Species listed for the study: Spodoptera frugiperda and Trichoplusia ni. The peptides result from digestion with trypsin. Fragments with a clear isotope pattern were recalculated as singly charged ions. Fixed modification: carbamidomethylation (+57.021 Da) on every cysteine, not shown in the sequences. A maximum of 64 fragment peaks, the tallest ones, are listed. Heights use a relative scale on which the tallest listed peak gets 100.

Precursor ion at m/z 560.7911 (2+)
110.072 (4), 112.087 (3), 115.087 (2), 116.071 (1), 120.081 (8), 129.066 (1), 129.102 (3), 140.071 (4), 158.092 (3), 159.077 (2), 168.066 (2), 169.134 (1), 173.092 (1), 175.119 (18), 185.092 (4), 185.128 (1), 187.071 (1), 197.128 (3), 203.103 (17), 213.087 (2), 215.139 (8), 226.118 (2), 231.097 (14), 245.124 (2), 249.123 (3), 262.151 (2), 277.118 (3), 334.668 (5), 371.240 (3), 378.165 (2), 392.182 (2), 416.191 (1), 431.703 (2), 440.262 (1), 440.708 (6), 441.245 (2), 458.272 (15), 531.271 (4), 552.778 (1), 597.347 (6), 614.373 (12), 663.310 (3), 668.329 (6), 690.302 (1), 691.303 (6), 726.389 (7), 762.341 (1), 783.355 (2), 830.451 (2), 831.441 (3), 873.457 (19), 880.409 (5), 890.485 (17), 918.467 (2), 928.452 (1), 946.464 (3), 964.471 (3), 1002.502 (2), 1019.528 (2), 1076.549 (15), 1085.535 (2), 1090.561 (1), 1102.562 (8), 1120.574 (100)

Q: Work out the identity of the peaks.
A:
* 175.12 = y1
* 262.15 = y2
* 458.27 = y4
* 614.37 = y5
* 890.49 = y7
* 1019.53 = y8
* 231.10 = b2
* 378.17 = b3
* 663.31 = b5
* 946.46 = b8
* 158.09 = y1-NH3
* 245.12 = y2-NH3
* 440.26 = y4-H2O
* 441.25 = y4-NH3
* 597.35 = y5-NH3
* 726.39 = y6-NH3
* 873.46 = y7-NH3
* 1002.50 = y8-NH3
* 213.09 = b2-H2O
* 928.45 = b8-H2O
* 203.10 = a2
* 918.47 = a8
* 1120.57 = prec
* 169.13 = internal PV-CO
* 197.13 = internal PV
* 249.12 = internal EF-CO
* 277.12 = internal EF
* 112.09 = immonium R-NH3
* 120.08 = immonium F

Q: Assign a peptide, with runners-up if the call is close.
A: TEFERPVSR - 99%

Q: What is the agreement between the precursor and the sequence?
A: Since the calculated m/z is 560.7909, the error works out to +0.3 ppm.